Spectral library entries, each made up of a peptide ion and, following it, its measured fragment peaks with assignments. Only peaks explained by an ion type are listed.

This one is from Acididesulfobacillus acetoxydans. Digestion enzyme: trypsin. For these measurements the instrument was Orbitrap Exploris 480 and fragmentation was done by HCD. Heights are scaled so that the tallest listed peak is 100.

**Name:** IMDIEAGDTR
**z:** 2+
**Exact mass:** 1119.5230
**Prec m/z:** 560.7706
m/z	norm. int.	annotation
104.053	12	immonium M
175.121	6	y1
201.124	32	int DI-CO
217.138	89	a2
229.121	5	int DI
245.133	22	b2
247.076	5	int MD
276.168	47	y2
358.164	3	int DIE
360.160	34	b3
448.216	10	y4
519.254	30	y5
630.290	4	y6-H2O
648.299	50	y6
859.391	3	y8-NH3
876.401	100	y8
1007.441	31	y9
Conf.: 99%

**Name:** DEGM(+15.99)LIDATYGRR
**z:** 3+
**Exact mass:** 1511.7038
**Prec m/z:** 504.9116
m/z	norm. int.	annotation
102.056	14	immonium E
136.076	36	immonium Y
175.120	79	y1
217.083	54	a2
245.079	24	b2
302.102	15	b3
362.200	36	y6^2+
419.715	20	y7^2+
476.259	33	y8^2+
532.799	53	y9^2+
602.827	100	y11-CH4SO^2+
634.824	69	y11^2+
Conf.: 99%

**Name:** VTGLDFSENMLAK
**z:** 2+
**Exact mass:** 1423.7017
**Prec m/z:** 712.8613
m/z	norm. int.	annotation
102.055	11	immonium E
104.054	12	immonium M
120.082	24	immonium F
129.103	55	y1-H2O
130.087	16	y1-NH3
141.067	10	int TG-H2O
143.119	29	int GL-CO
147.114	20	y1
159.078	17	int TG
171.114	16	int GL
173.129	72	a2
183.114	20	b2-H2O
201.125	69	b2
218.151	23	y2
240.135	62	b3-H2O
258.147	30	b3
286.143	14	int GLD
387.189	20	int TGLD
462.168	9	int SENM
486.256	14	b5
576.320	20	y5
705.364	25	y6
792.399	73	y7
939.463	58	y8
1054.491	100	y9
1167.581	12	y10
1224.602	76	y11
Conf.: 99%